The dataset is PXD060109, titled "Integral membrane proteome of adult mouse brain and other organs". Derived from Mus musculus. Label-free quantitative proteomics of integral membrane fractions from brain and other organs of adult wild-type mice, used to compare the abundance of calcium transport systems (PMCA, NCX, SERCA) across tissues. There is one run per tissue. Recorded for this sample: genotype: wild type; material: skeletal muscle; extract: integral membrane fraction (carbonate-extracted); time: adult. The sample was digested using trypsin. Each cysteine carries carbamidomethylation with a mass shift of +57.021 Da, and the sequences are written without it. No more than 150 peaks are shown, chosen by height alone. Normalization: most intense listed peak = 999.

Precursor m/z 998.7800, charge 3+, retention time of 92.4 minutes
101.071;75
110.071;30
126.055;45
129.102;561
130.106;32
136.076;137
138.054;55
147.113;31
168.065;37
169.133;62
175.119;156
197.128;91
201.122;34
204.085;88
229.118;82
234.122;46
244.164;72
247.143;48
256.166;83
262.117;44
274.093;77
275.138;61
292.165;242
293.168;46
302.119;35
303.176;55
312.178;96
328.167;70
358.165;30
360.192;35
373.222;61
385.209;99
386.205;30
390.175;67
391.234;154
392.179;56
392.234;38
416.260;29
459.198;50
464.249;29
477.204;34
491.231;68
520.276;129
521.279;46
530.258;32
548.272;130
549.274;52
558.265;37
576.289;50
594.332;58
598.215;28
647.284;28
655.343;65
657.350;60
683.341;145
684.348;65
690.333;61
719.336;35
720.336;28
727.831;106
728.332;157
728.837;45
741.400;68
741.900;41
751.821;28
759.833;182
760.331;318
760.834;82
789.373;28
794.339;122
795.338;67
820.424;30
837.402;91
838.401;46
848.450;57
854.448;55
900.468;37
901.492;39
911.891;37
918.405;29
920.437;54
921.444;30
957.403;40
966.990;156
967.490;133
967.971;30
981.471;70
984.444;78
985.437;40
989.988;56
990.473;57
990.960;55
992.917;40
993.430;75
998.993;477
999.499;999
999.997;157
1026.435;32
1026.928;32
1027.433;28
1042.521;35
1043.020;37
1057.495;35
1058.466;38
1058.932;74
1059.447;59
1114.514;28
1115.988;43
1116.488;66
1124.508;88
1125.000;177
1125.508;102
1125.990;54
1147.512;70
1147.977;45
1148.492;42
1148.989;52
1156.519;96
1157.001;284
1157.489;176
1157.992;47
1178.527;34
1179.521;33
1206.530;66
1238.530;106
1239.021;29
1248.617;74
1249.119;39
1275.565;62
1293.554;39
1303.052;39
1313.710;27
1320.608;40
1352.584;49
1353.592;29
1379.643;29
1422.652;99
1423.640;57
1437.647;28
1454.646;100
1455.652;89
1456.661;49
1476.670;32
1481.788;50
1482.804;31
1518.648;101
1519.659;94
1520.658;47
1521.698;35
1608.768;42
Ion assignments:
- 175.119: y1 +R
- 303.176: y2 +Q
- 416.260: y3 +I
- 576.289: y4 +C
- 690.333: y5 +N
- 837.402: y6 +F
- 984.444: y7 +M[+15.9949]
- 1178.527: y9 +GH
- 1518.648: y12 +PEN
- 759.833: y12 2+
- 992.917: y16 2+
- 292.165: b2 +YK
- 391.234: b3 +V
- 520.276: b4 +E
- 683.341: b5 +Y
- 1476.670: b12
- 920.437: y7-CH4SO
- 1057.495: y8-CH4SO
- 1114.514: y9-CH4SO
- 727.831: y12-CH4SO 2+
- 1147.977: y19-NH3 2+
- 1293.554: y21-H2O 2+
- 275.138: b2-NH3
- 373.222: b3-H2O
- 655.343: a5
- 328.167: PVM internal
- 360.192: YPV internal
- 392.179: VEY internal
- 491.231: YPVM internal
- 101.071: immonium Q
- 110.071: immonium H
- 136.076: immonium Y
- 293.168: b2 isotope
- 392.234: b3 isotope
- 521.279: b4 isotope
- 684.348: b5 isotope
- 728.332: y12-CH4SO 2+ isotope
- 728.837: y12-CH4SO 2+ 2nd isotope
- 760.331: y12 2+ isotope
- 760.834: y12 2+ 2nd isotope
- 838.401: y6 isotope
- 921.444: y7-CH4SO isotope
- 1179.521: y9 isotope
- 1519.659: y12 isotope
- 1520.658: y12 2nd isotope
Proposed sequence: YKVEYPVMYSTDPENGHM[+15.9949]FNCIQR
Est. probability: 99%
Formula: C131H192N34O41S3 | Calculated mass: 2993.3146 Da | Backbone bonds with an ion: 14 of 23 | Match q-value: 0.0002 | Protein match: Glutathione S-transferase 3, mitochondrial (Mgst3, Q9CPU4) | Location: 36-59 | Species: Mus musculus | Neutral mass: 2993.318 Da | Order not shown by the fragments: Y1-K2, P6-M8, Y9-D12, P13-N15, G16-H17